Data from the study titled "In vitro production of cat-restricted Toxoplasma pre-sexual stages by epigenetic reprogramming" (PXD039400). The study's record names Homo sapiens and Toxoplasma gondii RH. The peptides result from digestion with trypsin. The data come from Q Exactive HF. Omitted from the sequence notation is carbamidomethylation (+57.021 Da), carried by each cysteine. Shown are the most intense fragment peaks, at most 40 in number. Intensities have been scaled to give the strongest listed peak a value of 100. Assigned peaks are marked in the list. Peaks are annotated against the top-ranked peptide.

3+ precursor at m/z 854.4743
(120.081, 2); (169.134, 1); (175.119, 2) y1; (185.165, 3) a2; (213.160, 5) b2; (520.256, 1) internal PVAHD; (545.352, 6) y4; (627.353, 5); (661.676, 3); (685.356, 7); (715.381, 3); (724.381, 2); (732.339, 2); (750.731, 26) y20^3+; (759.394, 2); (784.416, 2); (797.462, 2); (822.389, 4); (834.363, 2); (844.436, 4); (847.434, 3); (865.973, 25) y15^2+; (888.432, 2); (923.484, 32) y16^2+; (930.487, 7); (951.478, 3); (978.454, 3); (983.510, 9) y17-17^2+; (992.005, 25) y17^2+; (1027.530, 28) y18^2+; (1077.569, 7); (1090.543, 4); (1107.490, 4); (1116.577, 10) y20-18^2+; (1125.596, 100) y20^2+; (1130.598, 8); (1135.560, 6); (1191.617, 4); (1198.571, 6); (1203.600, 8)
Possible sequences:
#1 VLVPVAHDSEEIEAVSIIDTLRR [90%]
PTMs: none | Precursor error: +5.9 ppm | Bond coverage: 8 of 22 | Source protein: DJ-1 family protein (BN1205_031580, B9PZH8) | Position in protein: 76-98 | Organism: Toxoplasma gondii | Measured neutral mass: 2560.401 Da | Order taken from the database: V1-L2, P4-V5, S9-D19, T20-R22